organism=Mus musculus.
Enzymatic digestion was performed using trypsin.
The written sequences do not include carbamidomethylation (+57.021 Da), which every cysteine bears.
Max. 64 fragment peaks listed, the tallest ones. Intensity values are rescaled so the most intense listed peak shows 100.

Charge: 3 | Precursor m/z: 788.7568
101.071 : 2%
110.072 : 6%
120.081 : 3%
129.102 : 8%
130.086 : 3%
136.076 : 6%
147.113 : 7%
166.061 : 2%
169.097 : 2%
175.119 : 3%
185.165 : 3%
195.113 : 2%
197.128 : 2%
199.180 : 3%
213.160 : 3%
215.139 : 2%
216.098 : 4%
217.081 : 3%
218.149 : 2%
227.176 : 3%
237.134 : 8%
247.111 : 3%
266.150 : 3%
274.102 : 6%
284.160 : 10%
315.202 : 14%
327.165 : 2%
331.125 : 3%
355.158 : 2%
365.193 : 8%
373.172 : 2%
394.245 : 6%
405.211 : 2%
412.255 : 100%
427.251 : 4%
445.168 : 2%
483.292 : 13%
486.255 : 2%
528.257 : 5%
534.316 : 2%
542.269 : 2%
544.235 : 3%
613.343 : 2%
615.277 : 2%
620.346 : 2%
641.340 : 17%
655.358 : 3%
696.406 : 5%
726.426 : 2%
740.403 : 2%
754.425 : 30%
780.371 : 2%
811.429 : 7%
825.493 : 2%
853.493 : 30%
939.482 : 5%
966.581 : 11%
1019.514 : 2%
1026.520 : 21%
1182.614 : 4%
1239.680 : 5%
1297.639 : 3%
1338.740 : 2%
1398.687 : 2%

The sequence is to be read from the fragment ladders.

Precursor record: m/z 788.7568 | charge 3+ | neutral mass 2363.249 Da.

y ladder as read from the C-terminus, with water plus a proton (19.018) as the base:
y1 147.113: +128.095 = K
y2 218.149: +71.036 = A
y3 315.202: +97.053 = P
y4 412.255: +97.053 = P
y5 483.292: +71.037 = A
y7 696.406: +213.114 = possibly G + R, or N + V
y8 811.429: +115.023 = D
y9 939.482: +128.053 = Q
y10 1026.520: +87.038 = S
y ion 1182.614: +156.094 = possibly R, or G + V
y ion 1297.639: +115.025 = D
y ion 1398.687: +101.048 = T
Last y ion to whole peptide (MH+): 965.57 = an unread stretch

Starting from a proton (1.007), the b series reads from the N-terminus:
b2 237.134: +236.127 = possibly H + V
b3 365.193: +128.059 = Q
b4 528.257: +163.064 = Y
b5 641.340: +113.083 = L/I
b6 754.425: +113.085 = L/I
b7 853.493: +99.068 = V
b8 966.581: +113.088 = L/I
b ion 1239.680: +273.099 = possibly C(+57.02) + L/I, or S + W
b ion 1338.740: +99.060 = V

Between the cleavages of b 1239.680 and y 1182.614, by the precursor mass: 57.03 = G

These singly charged ions give only part of the sequence: {236.127}QYLLVLTDGVSQD{213.114}APPAK. Read L as L or I.

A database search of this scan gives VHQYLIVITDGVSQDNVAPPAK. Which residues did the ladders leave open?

236.127 Da is VH, whose residues add up to 236.127.
213.114 Da is NV, whose residues add up to 213.111.
Total: 2363.249 Da calculated, 2363.249 Da from the precursor.

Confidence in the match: confident
What each peak is:
147.113  y(1)
218.149  y(2)
315.202  y(3)
412.255  y(4)
483.292  y(5)
696.406  y(7)
811.429  y(8)
939.482  y(9)
1026.520  y(10)
1182.614  y(12)
1297.639  y(13)
1398.687  y(14)
237.134  b(2)
365.193  b(3)
528.257  b(4)
641.340  b(5)
754.425  b(6)
853.493  b(7)
427.251  b(7)^2
966.581  b(8)
534.316  b(9)^2
1239.680  b(11)
620.346  b(11)^2
1338.740  b(12)
129.102  y(1)-H2O
130.086  y(1)-NH3
394.245  y(4)-H2O
613.343  a(5)
726.426  a(6)
825.493  a(7)
169.097  int. AP
185.165  int. IV-CO
195.113  int. PP
197.128  int. IT-H2O
199.180  int. LI-CO
213.160  int. IV
215.139  int. IT
216.098  int. SQ
217.081  int. TD
227.176  int. LI
266.150  int. APP
274.102  int. TDG
331.125  int. SQD
373.172  int. TDGV
405.211  int. QYL
445.168  int. SQDN
542.269  int. HQYL
101.071  Q immonium
110.072  H immonium
136.076  Y immonium